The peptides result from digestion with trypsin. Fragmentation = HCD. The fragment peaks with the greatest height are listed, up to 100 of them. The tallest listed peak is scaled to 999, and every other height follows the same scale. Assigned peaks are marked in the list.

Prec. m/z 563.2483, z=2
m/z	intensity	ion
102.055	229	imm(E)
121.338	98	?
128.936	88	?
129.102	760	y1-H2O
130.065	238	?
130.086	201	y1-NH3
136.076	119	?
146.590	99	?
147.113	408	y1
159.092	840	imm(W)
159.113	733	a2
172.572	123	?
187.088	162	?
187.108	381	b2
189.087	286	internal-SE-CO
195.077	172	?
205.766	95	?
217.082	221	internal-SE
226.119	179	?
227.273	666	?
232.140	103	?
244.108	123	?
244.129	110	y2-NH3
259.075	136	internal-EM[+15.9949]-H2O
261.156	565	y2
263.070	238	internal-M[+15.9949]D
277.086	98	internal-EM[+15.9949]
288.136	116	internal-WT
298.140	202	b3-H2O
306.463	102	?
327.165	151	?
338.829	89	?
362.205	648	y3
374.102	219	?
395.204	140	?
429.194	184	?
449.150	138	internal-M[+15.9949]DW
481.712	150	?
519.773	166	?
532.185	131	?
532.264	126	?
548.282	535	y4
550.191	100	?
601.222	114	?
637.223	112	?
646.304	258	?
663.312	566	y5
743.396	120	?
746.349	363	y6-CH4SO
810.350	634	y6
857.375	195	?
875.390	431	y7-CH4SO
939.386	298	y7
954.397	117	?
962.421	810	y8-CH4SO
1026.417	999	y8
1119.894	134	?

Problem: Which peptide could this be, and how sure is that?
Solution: VSEM[+15.9949]DWTNK
Certainty: almost certain, 99%

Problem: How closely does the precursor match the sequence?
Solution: The computed m/z is 563.2477; the error is therefore +1.1 ppm.

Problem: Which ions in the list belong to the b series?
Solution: b2.